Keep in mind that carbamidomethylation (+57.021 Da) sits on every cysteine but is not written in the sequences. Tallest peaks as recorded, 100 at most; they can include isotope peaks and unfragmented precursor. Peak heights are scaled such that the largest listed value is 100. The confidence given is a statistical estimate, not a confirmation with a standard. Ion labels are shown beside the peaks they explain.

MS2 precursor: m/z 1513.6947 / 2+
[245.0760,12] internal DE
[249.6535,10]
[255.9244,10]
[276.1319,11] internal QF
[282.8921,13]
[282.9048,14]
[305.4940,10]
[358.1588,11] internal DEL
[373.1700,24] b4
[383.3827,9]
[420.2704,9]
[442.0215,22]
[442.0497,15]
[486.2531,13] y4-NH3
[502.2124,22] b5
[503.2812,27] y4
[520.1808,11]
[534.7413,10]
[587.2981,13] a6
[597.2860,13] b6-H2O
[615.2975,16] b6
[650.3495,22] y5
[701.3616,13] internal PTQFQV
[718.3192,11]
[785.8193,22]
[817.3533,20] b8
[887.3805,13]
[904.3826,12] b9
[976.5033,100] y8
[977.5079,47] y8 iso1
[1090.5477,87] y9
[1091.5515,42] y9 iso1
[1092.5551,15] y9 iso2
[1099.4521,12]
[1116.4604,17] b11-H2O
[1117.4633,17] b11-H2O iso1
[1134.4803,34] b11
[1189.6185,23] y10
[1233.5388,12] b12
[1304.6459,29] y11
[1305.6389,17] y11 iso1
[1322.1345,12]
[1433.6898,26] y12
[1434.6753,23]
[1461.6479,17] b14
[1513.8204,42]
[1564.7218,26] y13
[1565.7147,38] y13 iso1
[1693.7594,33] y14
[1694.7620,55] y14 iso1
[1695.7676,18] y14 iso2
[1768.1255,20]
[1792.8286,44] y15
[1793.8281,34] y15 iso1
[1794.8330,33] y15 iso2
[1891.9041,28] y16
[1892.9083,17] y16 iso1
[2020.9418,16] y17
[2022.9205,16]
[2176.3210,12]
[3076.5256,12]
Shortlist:
* TGVDELSDSTEVVEMEDVNPTQFQVEK via the M+1 peak [fairly high, 90%]
PTMs: none
Intensity explained: 76%
Bond coverage: 17 of 26
Observed mass: 3025.375 Da (M+1 peak)
Order not shown by the fragments: T1-D4, S7-D8, P20-Q22, Q24-K27

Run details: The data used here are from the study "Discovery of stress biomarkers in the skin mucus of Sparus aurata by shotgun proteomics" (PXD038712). Biological source: Sparus aurata. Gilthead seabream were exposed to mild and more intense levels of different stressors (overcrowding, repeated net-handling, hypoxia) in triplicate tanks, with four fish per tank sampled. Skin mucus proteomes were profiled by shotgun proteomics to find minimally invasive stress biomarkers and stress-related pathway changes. Experimental condition: material: skin mucus; treatment: hypoxia. The digesting enzyme was trypsin. The mass spectrometer used for acquisition was Q Exactive.